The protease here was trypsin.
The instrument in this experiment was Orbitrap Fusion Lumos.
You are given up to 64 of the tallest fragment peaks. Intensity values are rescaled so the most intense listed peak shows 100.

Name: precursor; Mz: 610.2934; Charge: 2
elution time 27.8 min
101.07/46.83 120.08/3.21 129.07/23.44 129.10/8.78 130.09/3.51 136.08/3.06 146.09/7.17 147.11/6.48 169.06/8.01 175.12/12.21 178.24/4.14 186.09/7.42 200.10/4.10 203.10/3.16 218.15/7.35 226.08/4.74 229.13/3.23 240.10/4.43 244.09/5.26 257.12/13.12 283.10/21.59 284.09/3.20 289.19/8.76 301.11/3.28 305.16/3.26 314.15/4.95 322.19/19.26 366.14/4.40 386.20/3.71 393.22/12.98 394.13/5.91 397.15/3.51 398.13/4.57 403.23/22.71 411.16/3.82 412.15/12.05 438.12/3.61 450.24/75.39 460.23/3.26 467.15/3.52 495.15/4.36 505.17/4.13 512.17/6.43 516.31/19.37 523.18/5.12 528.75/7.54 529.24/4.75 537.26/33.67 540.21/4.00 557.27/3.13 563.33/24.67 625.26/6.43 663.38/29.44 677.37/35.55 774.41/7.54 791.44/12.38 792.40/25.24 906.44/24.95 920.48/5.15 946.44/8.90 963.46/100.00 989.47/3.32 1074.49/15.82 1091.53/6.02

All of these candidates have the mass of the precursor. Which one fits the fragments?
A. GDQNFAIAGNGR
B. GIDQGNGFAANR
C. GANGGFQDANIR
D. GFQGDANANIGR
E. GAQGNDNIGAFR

Answer: E
The number of matched b and y ions is 2 for A, 1 for B, 3 for C, 1 for D and 13 for E.

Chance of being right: 99%
Ion assignments: 101.07 = a2 | 120.08 = imm F | 129.07 = b2 | 175.12 = y1 | 186.09 = internal QG | 200.10 = internal AQ | 229.13 = a3 | 240.10 = b3-17 | 257.12 = b3 | 305.16 = y2-17 | 314.15 = b4 | 322.19 = y2 | 393.22 = y3 | 411.16 = b5-17 | 450.24 = y4 | 537.26 = y10-18^2+ | 563.33 = y5 | 677.37 = y6 | 792.40 = y7 | 906.44 = y8 | 946.44 = y9-17 | 963.46 = y9 | 1074.49 = y10-17 | 1091.53 = y10